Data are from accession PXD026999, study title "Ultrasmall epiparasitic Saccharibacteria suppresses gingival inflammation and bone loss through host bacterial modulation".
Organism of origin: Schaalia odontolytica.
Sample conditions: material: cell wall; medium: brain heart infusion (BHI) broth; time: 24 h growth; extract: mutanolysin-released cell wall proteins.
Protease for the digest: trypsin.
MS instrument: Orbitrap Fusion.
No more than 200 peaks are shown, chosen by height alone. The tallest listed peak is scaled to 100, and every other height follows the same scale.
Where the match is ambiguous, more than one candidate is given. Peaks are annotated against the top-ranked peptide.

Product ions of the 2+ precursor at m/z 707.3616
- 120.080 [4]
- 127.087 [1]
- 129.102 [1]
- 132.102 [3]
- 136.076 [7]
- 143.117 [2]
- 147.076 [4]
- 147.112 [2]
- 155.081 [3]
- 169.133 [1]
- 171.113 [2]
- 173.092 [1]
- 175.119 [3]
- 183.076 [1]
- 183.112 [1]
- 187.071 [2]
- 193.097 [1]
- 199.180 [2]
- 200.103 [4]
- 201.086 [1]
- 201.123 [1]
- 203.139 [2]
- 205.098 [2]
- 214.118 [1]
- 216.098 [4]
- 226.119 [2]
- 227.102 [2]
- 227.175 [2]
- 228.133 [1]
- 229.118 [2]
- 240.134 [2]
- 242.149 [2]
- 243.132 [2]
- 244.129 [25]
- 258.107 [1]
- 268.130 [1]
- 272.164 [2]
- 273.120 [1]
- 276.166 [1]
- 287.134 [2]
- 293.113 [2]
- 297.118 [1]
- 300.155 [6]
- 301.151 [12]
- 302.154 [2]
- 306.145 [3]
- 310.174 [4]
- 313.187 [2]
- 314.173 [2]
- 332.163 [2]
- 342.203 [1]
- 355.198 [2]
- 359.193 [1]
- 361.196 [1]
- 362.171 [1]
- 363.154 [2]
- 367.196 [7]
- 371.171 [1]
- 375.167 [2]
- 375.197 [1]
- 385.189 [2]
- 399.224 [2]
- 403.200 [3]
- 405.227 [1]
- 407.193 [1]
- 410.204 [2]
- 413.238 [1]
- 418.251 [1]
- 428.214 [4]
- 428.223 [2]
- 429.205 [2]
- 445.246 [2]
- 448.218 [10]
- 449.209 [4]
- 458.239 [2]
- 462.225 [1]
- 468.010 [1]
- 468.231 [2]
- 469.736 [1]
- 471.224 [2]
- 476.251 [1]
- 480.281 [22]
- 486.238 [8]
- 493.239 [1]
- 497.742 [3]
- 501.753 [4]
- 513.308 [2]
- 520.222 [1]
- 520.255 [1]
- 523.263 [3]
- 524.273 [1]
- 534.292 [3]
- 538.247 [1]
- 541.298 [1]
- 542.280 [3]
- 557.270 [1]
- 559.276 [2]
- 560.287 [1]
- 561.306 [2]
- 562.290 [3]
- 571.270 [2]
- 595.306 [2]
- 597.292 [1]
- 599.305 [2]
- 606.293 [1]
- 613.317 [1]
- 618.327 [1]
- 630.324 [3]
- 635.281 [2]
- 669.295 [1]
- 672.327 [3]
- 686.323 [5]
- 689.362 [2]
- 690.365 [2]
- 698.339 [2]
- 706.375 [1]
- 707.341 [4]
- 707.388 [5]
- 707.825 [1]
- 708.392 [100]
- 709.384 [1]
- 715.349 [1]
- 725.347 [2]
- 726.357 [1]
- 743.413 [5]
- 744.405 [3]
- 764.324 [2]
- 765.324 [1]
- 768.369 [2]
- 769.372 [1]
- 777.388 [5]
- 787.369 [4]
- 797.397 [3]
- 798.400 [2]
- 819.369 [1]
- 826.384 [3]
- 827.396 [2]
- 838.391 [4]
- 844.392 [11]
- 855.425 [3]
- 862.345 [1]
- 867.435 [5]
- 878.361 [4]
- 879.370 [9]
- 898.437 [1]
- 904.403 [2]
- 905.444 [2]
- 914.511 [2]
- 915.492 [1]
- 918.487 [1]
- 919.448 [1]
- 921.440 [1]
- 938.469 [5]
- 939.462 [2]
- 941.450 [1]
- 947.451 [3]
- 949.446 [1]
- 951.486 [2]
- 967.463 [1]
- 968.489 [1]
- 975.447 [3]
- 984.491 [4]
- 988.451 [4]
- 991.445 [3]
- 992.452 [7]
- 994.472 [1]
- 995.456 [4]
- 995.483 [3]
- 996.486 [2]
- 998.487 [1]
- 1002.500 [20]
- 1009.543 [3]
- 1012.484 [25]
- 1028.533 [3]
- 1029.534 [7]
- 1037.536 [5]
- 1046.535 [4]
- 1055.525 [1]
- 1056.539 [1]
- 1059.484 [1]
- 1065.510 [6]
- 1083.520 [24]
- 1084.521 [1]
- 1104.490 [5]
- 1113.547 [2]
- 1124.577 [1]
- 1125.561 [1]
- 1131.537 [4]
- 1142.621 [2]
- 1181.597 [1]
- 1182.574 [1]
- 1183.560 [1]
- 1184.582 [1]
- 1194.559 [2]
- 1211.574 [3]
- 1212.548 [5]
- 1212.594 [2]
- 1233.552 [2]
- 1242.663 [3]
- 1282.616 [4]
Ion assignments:
132.10	y1 +L
203.14	y2 +A
216.10	b2 +NT
287.13	b3 +A
523.26	b5 +VH
686.32	b6 +Y
787.37	b7 +T
844.39	b8 +G
941.45	b9 +P
471.22	b9^2
1012.48	b10 +A
1083.52	b11 +A
1211.57	b12 +Q
606.29	b12^2
1282.62	b13 +A
313.19	y3-H2O
314.17	y3-NH3
1181.60	y12-NH3
669.30	b6-NH3
385.19	b7-H2O^2
826.38	b8-H2O
462.23	b9-H2O^2
994.47	b10-H2O
995.46	b10-NH3
497.74	b10-H2O^2
1065.51	b11-H2O
1194.56	b12-NH3
597.29	b12-H2O^2
984.49	a10
1055.53	a11
226.12	int GPA
240.13	int PAA
136.08	imm. Y
1084.52	b11 13C
Sequence: NTAVHYTGPAAQAL
Assignment confidence: 0.99
Modified residues: none; Elemental formula: C62H96N18O20; Mass error: +2.7 ppm; Bond coverage: 11 of 13; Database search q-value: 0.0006